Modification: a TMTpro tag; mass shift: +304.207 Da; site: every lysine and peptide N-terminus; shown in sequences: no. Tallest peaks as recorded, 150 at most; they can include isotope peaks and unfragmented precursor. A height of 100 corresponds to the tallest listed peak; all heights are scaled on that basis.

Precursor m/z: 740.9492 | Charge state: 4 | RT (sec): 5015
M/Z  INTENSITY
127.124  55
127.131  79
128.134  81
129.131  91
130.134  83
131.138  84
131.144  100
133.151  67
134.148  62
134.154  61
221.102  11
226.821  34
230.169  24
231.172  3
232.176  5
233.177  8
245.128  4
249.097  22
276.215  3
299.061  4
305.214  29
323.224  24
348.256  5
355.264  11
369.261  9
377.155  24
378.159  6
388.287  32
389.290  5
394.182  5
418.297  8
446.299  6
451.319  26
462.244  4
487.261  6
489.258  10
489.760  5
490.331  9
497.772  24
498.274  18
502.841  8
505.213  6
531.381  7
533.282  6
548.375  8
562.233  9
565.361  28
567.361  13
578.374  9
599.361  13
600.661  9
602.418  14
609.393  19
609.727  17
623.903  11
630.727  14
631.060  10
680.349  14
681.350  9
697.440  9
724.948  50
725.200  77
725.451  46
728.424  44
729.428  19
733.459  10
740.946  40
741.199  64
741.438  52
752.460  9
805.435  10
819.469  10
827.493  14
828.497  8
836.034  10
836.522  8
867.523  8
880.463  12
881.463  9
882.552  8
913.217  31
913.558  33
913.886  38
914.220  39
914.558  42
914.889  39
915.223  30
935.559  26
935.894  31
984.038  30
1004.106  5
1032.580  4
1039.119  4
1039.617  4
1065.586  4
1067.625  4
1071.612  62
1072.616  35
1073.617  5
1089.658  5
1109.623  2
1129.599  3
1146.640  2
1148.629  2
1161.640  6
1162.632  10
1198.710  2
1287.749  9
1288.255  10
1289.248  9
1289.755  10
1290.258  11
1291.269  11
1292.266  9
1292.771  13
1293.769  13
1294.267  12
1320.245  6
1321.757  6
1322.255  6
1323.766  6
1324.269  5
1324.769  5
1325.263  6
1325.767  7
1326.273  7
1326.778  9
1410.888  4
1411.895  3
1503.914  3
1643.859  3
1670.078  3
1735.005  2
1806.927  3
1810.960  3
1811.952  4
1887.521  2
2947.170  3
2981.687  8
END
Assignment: KM[Oxidation]ALELFKPFVYNK
How sure: 0.99
Mods: oxidation on M2 | Calculated monoisotopic mass: 2959.7715 Da | Error: -1.3 ppm | Explained intensity: 54% | Cleavages seen: 9 of 13 | Protein: DNA-directed RNA polymerase subunit beta' (rpoC, Q6MJ10) | Protein positions: 371-384 | Protein's organism: Bdellovibrio bacteriovorus | Residues the ladder does not order: A3-E5, L6-F7, P9-F10
Annotation: y1 (451.319) | y2 (565.361) | y3 (728.424) | y4 (827.493) | y6 (1071.612) | y7 (1503.914) | y7++ (752.460) | y12++ (1039.119) | b1++ (369.261) | b5++ (599.361) | b8+++ (630.727) | b12++ (1198.710) | b2-NH3 (867.523) | b6-NH3 (1293.769) | precursor-CH4SO++++ (724.948) | precursor++++ (740.946) | tag ion (305.214) | tag reporter (127.124) | tag reporter (127.131) | tag reporter (128.134) | tag reporter (129.131) | tag reporter (130.134) | tag reporter (131.138) | tag reporter (131.144) | tag reporter (133.151) | tag reporter (134.148) | tag reporter (134.154) | b8+++ isotope (631.060) | precursor-CH4SO++++ isotope (725.200) | precursor-CH4SO++++ 2nd isotope (725.451) | y3 isotope (729.428) | precursor++++ isotope (741.199) | y4 isotope (828.497) | y12++ isotope (1039.617) | y6 isotope (1072.616) | y6 2nd isotope (1073.617)

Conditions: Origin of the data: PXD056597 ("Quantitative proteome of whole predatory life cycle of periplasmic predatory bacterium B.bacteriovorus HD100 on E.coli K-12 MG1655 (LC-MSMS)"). The specimen is from Bdellovibrio bacteriovorus HD100. Conditions of this sample: strain: HD100 and K-12 MG1655; material: cell pellet; genotype: wild type; medium: Ca/HEPES buffer. The proteins underwent trypsin digestion. What were the spectra measured on? Orbitrap Fusion Lumos.